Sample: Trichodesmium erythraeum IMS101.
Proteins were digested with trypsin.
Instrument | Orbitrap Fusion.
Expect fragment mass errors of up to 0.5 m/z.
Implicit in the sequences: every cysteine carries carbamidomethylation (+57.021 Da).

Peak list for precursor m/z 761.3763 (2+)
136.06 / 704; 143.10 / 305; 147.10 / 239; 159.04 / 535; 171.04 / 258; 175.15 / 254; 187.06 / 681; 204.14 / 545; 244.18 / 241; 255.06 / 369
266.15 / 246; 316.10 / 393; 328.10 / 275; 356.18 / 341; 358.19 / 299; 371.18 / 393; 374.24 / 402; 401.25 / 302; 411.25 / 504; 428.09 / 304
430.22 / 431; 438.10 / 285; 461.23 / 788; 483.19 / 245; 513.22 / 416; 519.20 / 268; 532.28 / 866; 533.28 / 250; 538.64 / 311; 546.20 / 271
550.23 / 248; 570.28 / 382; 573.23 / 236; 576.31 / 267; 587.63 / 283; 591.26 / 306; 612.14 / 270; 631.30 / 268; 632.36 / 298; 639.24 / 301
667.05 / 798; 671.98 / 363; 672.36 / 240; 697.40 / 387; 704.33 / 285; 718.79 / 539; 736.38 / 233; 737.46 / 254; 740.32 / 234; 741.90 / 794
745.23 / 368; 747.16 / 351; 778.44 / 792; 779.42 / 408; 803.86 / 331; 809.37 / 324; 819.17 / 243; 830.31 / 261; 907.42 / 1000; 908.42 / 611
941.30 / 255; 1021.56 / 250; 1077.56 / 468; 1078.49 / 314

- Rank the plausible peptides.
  {"ADEEGLEFVASGIGK": 0.99}

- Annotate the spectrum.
  147.10: y1 | 159.04: a2 | 187.06: b2 | 204.14: y2 | 316.10: b3 | 356.18: y4-18 | 374.24: y4 | 461.23: y5 | 532.28: y6 | 533.28: y6 13C | 631.30: y7 | 778.44: y8 | 779.42: y8 13C | 907.42: y9 | 908.42: y9 13C | 1077.56: y11 | 1078.49: y11 13C

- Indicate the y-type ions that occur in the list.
  y1, y2, y4, y5, y6, y7, y8, y9 and y11.